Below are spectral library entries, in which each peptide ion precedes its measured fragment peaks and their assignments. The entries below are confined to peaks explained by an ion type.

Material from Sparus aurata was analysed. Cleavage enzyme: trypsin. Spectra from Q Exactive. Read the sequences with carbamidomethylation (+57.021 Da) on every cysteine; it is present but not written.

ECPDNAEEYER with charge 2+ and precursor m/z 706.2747
102.055 18 a1
175.118 32 y1
185.092 15 internal PD-28
213.086 30 internal PD
262.085 17 a2
272.069 21 b2-18
290.079 31 b2
304.161 10 y2
327.129 20 internal PDN
467.224 15 y3
561.737 26 y9^2+
596.265 21 y4
725.307 38 y5
796.343 26 y6
893.354 15 y7-17
910.384 38 y7
1025.412 22 y8
1122.465 100 y9
Posterior probability: 99%

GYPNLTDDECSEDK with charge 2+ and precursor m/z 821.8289
129.102 53 y1-18
136.075 55 imm. Y
147.112 39 y1
193.097 34 a2
262.139 46 y2
325.186 42 internal PNL
703.271 26 y12-17^2+
711.786 62 y12^2+
712.287 79 y12^2+ M+1
882.309 24 y7
997.336 37 y8
998.346 39 y8 M+1
1098.384 100 y9
1211.467 60 y10
Posterior probability: 99%

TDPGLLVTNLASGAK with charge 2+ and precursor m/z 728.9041
129.103 31 y1-18
201.124 15 y2-17
217.082 16 b2
268.165 44 internal PGL
362.203 30 y4
381.250 48 internal PGLL
484.244 18 b5
620.865 20 y13^2+
660.366 21 y7
761.414 76 y8
860.484 100 y9
973.567 88 y10
1086.645 17 y11
1143.673 16 y12
Posterior probability: 99%